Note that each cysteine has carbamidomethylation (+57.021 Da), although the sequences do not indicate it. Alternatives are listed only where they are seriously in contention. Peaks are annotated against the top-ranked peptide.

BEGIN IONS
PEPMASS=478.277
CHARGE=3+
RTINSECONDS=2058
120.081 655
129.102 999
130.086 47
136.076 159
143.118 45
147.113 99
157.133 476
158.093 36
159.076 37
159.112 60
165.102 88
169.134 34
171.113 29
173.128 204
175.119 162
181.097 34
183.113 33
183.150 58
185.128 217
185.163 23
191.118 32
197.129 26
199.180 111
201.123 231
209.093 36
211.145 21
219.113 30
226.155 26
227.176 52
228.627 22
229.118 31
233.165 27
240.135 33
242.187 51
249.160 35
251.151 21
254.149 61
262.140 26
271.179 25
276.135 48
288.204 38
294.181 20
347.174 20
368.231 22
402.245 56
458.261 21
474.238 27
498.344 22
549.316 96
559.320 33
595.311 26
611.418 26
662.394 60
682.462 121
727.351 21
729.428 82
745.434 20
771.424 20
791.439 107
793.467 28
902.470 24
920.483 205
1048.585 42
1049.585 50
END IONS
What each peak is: 175.12 [y1 +R], 288.20 [y2 +L], 402.25 [y3 +N], 549.32 [y4 +F], 662.39 [y5 +L], 791.44 [y6 +E], 920.48 [y7 +E], 1048.59 [y8 +K], 185.13 [b2 +LA], 771.42 [b7], 158.09 [y1-NH3], 271.18 [y2-NH3], 902.47 [y7-H2O], 254.15 [b3-H2O], 157.13 [a2], 159.08 [int(AS)], 173.13 [int(SL-CO)], 183.11 [int(SL-H2O)], 201.12 [int(SL)], 242.19 [int(LK)], 458.26 [int(SLKE)], 120.08 [immonium F], 1049.59 [y8 iso1]
Best match: LASLKEELFNLR (confidence 0.99)
Monoisotopic mass: 1431.8086 Da; Share of listed intensity explained: 52%; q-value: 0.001; Neutral mass: 1431.809 Da; Residues whose order the peaks leave open: L1-A2, S3-L4

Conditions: For digestion, trypsin was used. For these measurements the instrument was Q Exactive HF and fragmentation was done by HCD.